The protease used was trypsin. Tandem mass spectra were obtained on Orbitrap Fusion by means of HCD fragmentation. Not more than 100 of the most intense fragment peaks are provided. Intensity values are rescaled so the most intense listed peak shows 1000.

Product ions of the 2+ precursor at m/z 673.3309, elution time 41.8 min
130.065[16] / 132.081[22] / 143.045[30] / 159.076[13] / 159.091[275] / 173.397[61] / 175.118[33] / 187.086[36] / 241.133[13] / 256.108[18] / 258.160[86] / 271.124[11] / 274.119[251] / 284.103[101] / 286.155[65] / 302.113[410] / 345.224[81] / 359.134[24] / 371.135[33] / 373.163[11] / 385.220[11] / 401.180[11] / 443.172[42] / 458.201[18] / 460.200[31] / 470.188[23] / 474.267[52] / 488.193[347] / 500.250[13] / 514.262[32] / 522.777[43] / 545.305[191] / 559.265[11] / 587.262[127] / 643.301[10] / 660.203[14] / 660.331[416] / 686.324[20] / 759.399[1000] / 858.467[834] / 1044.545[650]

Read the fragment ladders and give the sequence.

The neutral mass is 1344.647 Da for the 2+ precursor at m/z 673.3309.

For the y series, read from the C-terminus and start from water plus a proton (19.018):
y1 175.118: +156.100 = R
y3 345.224: +170.106 = a gap, perhaps A + V, or G + L/I
y4 474.267: +129.043 = possibly E
y5 545.305: +71.038 = A
y6 660.331: +115.026 = D
y7 759.399: +99.068 = V
y8 858.467: +99.068 = V
y9 1044.545: +186.078 = W
The last y ion falls 301.11 short of MH+, which corresponds to a gap, perhaps D + W

Series: b; read from: N-terminus; start: a proton (1.007):
b2 302.113: +301.106 = a gap, perhaps D + W
b3 488.193: +186.080 = W
b4 587.262: +99.069 = V
b5 686.324: +99.062 = V

Putting the steps together: [301.106 Da]WVVDA[129.043 Da][170.106 Da]R. This is not a full sequence.

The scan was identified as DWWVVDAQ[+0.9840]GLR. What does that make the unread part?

The gap of 301.106 is DW, calculated 301.106.
The gap of 129.043 is Q[+0.9840], calculated 129.043.
The gap of 170.106 is GL, calculated 170.106.
The whole peptide comes to 1344.646 Da, against 1344.647 measured.

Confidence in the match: 0.99
Explained peaks:
159.09  imm(W)
175.12  y1
258.16  internal-WV-28
274.12  a2
284.10  b2-18
286.16  internal-WV
302.11  b2
345.22  y3
373.16  internal-WW
460.20  a3
474.27  y4
488.19  b3
500.25  internal-WVVD
514.26  y9-17^2+
522.78  y9^2+
545.31  y5
559.27  a4
587.26  b4
643.30  y6-17
660.33  y6
686.32  b5
759.40  y7
858.47  y8
1044.55  y9